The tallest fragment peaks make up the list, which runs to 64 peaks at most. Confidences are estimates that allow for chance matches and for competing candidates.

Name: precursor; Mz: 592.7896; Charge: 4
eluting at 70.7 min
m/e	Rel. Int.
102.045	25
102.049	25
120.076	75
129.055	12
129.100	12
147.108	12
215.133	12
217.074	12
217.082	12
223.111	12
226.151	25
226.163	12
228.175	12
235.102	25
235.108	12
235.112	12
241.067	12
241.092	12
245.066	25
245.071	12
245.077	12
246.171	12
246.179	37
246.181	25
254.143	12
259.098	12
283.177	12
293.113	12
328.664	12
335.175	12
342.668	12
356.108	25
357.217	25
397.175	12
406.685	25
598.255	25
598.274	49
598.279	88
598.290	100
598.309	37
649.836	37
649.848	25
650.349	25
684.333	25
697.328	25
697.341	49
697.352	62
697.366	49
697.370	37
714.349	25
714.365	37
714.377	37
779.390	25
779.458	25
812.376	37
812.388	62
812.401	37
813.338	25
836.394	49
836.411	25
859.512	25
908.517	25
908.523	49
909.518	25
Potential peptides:
* AGPKEDVDEEDFQEYLKEVK, 90%
Modified residues: none | Chemical formula: C104H158N24O39 | Theoretical neutral mass: 2367.1118 Da | Matched intensity: 27% | Backbone bonds with an ion: 8 of 19 | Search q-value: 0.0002 | Organism: Chlamydomonas reinhardtii | Measured neutral mass: 2367.129 Da
Ions assigned: 129.100 y1-H2O; 246.181 y2; 283.177 internal GPK; 357.217 y3-H2O; 406.685 b8++; 598.279 b6; 649.836 y10++; 697.352 b7; 714.349 y11++; 779.458 y6; 812.376 b8; 836.394 y13++; 908.517 y7; 909.518 y7 isotope

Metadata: The sample was obtained from Chlamydomonas reinhardtii. Proteolysis: trypsin. The instrument was TripleTOF 5600.